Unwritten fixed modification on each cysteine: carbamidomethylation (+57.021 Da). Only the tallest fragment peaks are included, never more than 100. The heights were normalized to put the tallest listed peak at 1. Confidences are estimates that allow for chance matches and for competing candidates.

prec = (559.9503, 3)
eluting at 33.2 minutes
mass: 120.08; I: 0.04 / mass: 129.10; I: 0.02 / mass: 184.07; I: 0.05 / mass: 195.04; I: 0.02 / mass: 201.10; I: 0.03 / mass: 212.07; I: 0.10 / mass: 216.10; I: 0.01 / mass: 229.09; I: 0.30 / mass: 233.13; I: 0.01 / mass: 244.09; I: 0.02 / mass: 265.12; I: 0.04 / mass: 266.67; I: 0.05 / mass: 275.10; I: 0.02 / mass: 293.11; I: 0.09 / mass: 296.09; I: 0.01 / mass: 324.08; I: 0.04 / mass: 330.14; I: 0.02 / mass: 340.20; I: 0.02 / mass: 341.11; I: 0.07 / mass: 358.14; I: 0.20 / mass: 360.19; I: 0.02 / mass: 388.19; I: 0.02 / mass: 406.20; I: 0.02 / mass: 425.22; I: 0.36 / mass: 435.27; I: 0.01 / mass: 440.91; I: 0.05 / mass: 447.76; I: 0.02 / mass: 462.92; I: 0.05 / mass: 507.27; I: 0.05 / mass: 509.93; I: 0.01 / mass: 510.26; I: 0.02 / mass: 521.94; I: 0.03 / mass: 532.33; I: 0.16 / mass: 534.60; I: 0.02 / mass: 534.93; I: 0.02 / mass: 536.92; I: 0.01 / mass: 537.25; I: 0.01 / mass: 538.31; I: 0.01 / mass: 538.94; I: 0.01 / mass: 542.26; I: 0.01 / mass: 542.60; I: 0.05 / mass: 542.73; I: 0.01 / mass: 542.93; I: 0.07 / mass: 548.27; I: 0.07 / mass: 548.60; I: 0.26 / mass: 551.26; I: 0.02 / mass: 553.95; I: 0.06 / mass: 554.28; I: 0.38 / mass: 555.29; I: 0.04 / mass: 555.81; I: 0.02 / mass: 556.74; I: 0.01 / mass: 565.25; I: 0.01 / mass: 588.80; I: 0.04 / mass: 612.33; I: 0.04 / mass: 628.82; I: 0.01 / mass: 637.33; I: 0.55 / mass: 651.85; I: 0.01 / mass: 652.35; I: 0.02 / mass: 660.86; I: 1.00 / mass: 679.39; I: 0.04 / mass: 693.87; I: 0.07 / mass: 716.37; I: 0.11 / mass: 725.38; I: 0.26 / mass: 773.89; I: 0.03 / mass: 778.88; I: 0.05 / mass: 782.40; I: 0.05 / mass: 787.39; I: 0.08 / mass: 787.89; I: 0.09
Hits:
* NNEPNSQSKFPIFR: confident, 99%
Modified residues: none | Calculated mass: 1676.8271 Da | Precursor error: +1.2 ppm | Intensity explained: 57% | Bonds covered: 8 of 13 | Precursor neutral mass: 1676.829 Da | Stretches of unproven order: N5-Q7, S8-K9, I12-R14
What each peak is: {"y3": 435.27, "y4": 532.33, "y4++": 266.67, "y5": 679.39, "y5++": 340.20, "y7++": 447.76, "y10++": 612.33, "y11++": 660.86, "y11+++": 440.91, "y12++": 725.38, "y13++": 782.40, "y13+++": 521.94, "b2": 229.09, "b3": 358.14, "y11-H2O++": 651.85, "y11-NH3++": 652.35, "y12-H2O++": 716.37, "y13-NH3++": 773.89, "b2-NH3": 212.07, "b3-NH3": 341.11, "b10-NH3++": 565.25, "a2": 201.10, "a3": 330.14, "prec-H2O+++": 553.95, "prec-NH3+++": 554.28, "internal SQ": 216.10, "internal NE": 244.09, "imm. F": 120.08}

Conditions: The data were collected using HCD fragmentation. These are synthetic peptides, not a digest.